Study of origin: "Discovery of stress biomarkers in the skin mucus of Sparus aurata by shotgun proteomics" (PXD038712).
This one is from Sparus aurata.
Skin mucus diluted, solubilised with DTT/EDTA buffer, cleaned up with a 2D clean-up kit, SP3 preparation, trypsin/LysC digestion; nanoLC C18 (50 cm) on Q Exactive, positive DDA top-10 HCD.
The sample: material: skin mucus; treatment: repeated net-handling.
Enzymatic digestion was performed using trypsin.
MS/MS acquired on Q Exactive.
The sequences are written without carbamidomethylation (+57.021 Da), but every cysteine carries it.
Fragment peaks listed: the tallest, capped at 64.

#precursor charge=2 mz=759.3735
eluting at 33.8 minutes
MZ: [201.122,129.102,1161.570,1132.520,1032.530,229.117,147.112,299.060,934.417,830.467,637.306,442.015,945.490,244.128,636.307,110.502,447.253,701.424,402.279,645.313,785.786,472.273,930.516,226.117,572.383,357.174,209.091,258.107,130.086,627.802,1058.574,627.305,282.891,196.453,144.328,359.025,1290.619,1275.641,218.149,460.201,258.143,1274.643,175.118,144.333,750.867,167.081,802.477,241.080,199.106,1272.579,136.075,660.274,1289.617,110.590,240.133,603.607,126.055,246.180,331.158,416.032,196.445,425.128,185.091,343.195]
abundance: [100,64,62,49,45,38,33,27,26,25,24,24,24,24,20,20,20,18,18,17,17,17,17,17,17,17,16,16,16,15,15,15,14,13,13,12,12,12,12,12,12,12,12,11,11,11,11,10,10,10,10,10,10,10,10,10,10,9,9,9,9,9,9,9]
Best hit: DIQESDEEAVRVK
Posterior probability: 99%
Formula: C62H104N18O26
Calculated mass: 1516.7369 Da
Error: -2.9 ppm
Share of listed intensity explained: 46%
Backbone bonds with an ion: 10 of 12
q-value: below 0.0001
Taxon: Sparus aurata
Neutral mass: 1516.732 Da
What each peak is: y(1)-H2O = 129.102, y(1)-NH3 = 130.086, y(1) = 147.112, a(2) = 201.122, b(2) = 229.117, y(2) = 246.180, int QE = 258.107, b(3) = 357.174, y(3) = 402.279, y(5) = 572.383, y(11)-H2O^2 = 636.307, y(11)^2 = 645.313, y(6) = 701.424, y(7) = 830.467, y(8) = 945.490, y(9) = 1032.530, y(10) = 1161.570, y(11) = 1289.617, y(11)+i = 1290.619